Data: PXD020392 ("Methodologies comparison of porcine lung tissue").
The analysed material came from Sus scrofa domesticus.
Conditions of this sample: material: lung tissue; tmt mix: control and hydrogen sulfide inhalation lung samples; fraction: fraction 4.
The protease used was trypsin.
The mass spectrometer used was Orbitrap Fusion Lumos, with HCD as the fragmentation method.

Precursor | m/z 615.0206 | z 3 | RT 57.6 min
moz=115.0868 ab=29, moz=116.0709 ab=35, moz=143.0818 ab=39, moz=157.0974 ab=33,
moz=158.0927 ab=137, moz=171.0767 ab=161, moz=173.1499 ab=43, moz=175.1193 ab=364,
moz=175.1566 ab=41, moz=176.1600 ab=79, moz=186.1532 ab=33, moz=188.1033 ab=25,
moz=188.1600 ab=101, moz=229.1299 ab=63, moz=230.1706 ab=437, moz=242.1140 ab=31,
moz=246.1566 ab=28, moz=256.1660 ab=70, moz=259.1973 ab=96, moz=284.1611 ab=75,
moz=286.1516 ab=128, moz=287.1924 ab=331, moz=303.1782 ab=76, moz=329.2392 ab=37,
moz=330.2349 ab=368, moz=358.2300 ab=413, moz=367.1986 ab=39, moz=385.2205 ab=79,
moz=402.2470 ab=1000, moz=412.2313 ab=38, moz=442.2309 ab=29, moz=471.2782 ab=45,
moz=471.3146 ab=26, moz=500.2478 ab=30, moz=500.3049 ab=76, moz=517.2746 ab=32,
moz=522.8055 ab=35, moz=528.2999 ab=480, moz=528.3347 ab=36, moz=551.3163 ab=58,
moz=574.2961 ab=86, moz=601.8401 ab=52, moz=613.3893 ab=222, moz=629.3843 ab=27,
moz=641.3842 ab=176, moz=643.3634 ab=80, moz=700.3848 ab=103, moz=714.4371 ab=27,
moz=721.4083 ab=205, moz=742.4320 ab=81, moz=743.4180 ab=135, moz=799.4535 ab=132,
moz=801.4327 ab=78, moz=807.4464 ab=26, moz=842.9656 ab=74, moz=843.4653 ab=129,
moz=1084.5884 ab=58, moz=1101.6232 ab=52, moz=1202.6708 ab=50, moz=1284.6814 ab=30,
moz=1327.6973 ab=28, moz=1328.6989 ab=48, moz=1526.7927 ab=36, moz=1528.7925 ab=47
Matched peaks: internal-P(+15.99)G-28 at 143.0818 | internal-VG at 157.0974 | y1-17 at 158.0927 | internal-P(+15.99)G at 171.0767 | y1 at 175.1193 | y2-17 at 229.1299 | intact tag at 230.1706 | internal-AP(+15.99)G at 242.1140 | y2 at 246.1566 | a1 at 259.1973 | internal-P(+15.99)GI at 284.1611 | y3-17 at 286.1516 | b1 at 287.1924 | y3 at 303.1782 | a2 at 330.2349 | b2 at 358.2300 | y4-17 at 385.2205 | y4 at 402.2470 | internal-P(+15.99)GITG at 442.2309 | b3 at 471.2782 | internal-P(+15.99)K(+229.16) at 471.3146 | y5-17 at 500.2478 | a4 at 500.3049 | y5 at 517.2746 | y8^2+ at 522.8055 | b4 at 528.2999 | internal-GP(+15.99)K(+229.16) at 528.3347 | y9^2+ at 551.3163 | y6 at 574.2961 | y10^2+ at 601.8401 | a5 at 613.3893 | internal-TGP(+15.99)K(+229.16) at 629.3843 | b5 at 641.3842 | internal-P(+15.99)K(+229.16)GD at 643.3634 | a6 at 714.4371 | b11^2+ at 721.4083 | b6 at 742.4320 | y13^2+ at 743.4180 | b7 at 799.4535 | y9-17 at 1084.5884 | y9 at 1101.6232 | y10 at 1202.6708
Candidate: (+229.16)-GAP(+15.99)GITGP(+15.99)K(+229.16)GDVGAR [good]
Modified residues: a TMT 6/10/11-plex tag on the N-terminus, oxidation on P3, oxidation on P8 and a TMT 6/10/11-plex tag on K9
Elemental formula: C73[13C]8H137N21[15N]2O25
Precursor mass error: +1.9 ppm
Bonds covered: 13 of 14
Precursor neutral mass: 1842.040 Da